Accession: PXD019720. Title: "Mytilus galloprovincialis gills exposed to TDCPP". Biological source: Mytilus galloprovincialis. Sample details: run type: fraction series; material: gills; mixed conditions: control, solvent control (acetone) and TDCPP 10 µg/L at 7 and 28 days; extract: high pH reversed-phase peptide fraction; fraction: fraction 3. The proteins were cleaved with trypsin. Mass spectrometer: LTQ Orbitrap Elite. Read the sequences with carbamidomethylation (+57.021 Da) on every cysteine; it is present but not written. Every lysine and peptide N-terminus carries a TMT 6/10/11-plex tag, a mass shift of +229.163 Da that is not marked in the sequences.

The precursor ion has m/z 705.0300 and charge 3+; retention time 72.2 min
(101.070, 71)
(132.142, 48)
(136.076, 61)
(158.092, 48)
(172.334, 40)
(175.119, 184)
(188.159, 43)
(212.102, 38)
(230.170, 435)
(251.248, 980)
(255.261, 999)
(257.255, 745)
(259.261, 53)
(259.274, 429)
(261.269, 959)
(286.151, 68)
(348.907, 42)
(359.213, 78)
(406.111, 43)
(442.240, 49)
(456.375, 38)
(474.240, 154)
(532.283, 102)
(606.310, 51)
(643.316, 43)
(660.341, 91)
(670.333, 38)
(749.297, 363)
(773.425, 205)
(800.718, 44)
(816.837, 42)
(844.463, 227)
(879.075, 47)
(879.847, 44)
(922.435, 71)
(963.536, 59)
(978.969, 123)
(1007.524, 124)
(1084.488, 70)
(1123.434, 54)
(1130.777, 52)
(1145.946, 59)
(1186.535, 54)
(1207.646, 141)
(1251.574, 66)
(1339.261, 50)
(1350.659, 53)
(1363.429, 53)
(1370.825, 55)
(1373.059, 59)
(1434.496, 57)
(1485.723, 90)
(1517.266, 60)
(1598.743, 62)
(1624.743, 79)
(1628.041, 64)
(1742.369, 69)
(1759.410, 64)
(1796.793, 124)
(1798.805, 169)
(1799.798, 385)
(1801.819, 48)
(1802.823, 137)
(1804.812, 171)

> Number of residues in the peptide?
The peptide has 13 residues.

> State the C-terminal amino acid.
R, that is, arginine.

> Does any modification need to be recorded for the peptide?
No modification to report.

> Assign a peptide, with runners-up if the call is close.
EDCDKYALQTQQR, 0.99

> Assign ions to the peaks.
101.070 = immonium Q, 136.076 = immonium Y, 158.092 = y(1)-17, 175.119 = y(1), 230.170 = whole tag, 286.151 = y(2)-17, 359.213 = b(1), 474.240 = b(2), 532.283 = y(4), 643.316 = y(5)-17, 660.341 = y(5), 749.297 = b(4), 773.425 = y(6), 844.463 = y(7), 1007.524 = y(8)

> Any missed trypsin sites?
The count is 1, after K5.